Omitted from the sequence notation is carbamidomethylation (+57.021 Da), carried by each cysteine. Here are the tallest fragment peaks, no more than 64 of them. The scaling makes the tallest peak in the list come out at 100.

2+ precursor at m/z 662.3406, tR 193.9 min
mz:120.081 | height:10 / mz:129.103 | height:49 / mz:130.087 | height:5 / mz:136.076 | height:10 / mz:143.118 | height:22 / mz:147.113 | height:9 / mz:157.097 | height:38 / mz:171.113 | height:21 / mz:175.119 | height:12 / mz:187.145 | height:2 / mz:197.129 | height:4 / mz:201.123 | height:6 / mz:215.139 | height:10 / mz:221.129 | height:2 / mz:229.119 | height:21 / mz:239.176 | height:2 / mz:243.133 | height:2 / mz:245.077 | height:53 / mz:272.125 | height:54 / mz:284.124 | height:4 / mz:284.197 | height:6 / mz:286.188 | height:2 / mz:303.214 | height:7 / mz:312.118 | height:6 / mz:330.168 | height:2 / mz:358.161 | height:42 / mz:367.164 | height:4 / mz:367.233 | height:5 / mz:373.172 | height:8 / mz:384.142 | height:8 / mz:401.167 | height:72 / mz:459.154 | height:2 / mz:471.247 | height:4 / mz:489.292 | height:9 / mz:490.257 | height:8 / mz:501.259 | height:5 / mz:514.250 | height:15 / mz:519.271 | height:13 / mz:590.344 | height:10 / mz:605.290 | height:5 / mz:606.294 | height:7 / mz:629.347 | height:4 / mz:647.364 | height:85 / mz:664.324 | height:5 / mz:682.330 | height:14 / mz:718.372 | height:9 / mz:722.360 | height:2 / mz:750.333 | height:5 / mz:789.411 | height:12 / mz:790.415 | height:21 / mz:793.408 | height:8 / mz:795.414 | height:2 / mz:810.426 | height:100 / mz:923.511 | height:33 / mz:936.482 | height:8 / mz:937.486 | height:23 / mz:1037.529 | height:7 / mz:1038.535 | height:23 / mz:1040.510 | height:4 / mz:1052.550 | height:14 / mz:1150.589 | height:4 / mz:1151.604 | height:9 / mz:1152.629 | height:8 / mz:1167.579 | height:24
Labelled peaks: 147.113: y1+ +K | 303.214: y2+ +R | 489.292: y3+ +W | 590.344: y4+ +T | 647.364: y5+ +G | 810.426: y6+ +Y | 923.511: y7+ +L | 1052.550: y8+ +E | 1167.579: y9+ +D | 157.097: b1+ +[Carbamyl]-L | 272.125: b2+ +D | 401.167: b3+ +E | 514.250: b4+ +L | 130.087: y1-NH3+ | 286.188: y2-NH3+ | 629.347: y5-H2O+ | 129.103: a1+ | 373.172: a3+ | 215.139: internal EL-CO | 243.133: internal EL | 245.077: internal DE | 358.161: internal DEL | 501.259: internal GTWR | 136.076: immonium Y
Proposed peptide: [Carbamyl]-LDELYGTWRK (almost certain)
Elemental formula: C60H90N16O18 | Calculated monoisotopic mass: 1322.6619 Da | Share of listed intensity explained: 66% | Bond coverage: 9 of 9 | Taxon: Homo sapiens | Precursor neutral mass: 1322.667 Da | Order not fixed by the main ion series: none

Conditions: The sample was obtained from Homo sapiens. Sample conditions: strain: HEK293T; material: cells; method: Q Exactive, data-dependent MS/MS. The proteins had been digested by trypsin. Peptides were fragmented with HCD.